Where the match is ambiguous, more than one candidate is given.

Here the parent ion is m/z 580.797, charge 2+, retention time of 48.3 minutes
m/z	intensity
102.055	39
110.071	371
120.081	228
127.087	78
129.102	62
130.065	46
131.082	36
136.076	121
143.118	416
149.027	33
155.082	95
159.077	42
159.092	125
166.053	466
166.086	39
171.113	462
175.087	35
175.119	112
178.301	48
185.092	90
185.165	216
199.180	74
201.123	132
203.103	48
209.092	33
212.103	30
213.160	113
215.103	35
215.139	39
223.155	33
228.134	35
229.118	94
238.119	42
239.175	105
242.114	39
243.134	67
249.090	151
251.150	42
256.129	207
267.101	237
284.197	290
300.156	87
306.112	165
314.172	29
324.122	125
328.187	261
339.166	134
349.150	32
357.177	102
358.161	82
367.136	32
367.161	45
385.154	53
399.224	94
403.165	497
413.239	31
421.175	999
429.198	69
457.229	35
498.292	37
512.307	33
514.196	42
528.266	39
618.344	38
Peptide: AVLVDLEPGTM(+15.99)
Confidence in the match: 0.99
Next best: nothing close
Mods: oxidation on M11; Elemental formula: C50H85N11O18S; Intensity explained: 70%; Measured neutral mass: 1159.579 Da; Order not shown by the fragments: A1-V2, V4-D5, L6-E7
Peak annotations:
102.06	Imm-E
127.09	int PG-CO
131.08	int GT-CO
143.12	a2
155.08	int PG
159.08	int GT
166.05	y1
171.11	b2
185.17	int VL-CO
201.12	int DL-CO
203.10	y2-CH4SO
213.16	int VL
215.10	int VD
215.14	int LE-CO
229.12	int DL
238.12	int PGT-H2O
243.13	int LE
249.09	y2-H2O
256.13	int PGT
267.10	y2
284.20	b3
306.11	y3-H2O
324.12	y3
328.19	int LVD
357.18	y4-CH4SO
358.16	int DLE
403.17	y4-H2O
421.18	y4
457.23	int VDLE
498.29	b5

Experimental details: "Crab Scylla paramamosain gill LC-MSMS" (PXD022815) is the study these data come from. Organism: Scylla paramamosain. Label-free proteomics of mud crab gills to study responses to low (5 ppt) and high (33 ppt) salinity compared with 25 ppt control, after 6 hours and 10 days of exposure. Three individuals per group were sampled. Cleavage enzyme: trypsin. Setup: Orbitrap Fusion Lumos, HCD.